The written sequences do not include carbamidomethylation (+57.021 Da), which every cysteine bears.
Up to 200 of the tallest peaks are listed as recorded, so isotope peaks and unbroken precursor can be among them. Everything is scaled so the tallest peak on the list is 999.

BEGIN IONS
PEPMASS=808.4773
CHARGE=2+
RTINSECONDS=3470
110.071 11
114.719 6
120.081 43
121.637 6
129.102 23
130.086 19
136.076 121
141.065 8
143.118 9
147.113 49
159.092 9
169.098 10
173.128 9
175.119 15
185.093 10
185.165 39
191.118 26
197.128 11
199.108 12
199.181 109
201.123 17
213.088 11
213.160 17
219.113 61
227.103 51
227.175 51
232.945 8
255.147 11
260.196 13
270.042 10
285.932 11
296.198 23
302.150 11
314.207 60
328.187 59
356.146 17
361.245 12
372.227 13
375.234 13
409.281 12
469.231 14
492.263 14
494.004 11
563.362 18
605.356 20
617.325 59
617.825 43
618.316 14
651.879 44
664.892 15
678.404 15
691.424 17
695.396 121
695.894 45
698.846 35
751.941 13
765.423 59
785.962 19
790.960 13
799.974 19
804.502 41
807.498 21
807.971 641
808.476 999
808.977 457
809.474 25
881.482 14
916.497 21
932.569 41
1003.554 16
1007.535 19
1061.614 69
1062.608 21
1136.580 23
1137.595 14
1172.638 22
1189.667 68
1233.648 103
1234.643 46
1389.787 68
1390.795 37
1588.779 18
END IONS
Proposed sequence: LISLQEQLQRFLK
Chance of being right: 0.99
Alternative assignments: nothing close
Modifications: none; Formula: C74H126N20O20; Residues whose order the peaks leave open: none
Peak identities:
- y1 +K, 147.113
- y2 +L, 260.196
- y4 +RF, 563.362
- y5 +Q, 691.424
- y6 +L, 804.502
- y7 +Q, 932.569
- y8 +E, 1061.614
- y9 +Q, 1189.667
- y10^2 +L, 651.879
- y11 +S, 1389.787
- y11^2, 695.396
- y12^2 +I, 751.941
- b2 +LI, 227.175
- b3 +S, 314.207
- b10^2, 605.356
- y1-H2O, 129.102
- y1-NH3, 130.086
- y9-NH3, 1172.638
- b3-H2O, 296.198
- b4-H2O, 409.281
- a2, 199.181
- prec-NH3^2, 799.974
- prec^2, 808.476
- IS-CO internal, 173.128
- IS internal, 201.123
- imm. F, 120.081
- y11^2 13C, 695.894
- prec^2 13C, 808.977
- prec^2 13C2, 809.474
- y11 13C, 1390.795

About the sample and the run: Sample source (organism): Homo sapiens. Proteolytic enzyme: trypsin. The experiment used HCD for fragmentation.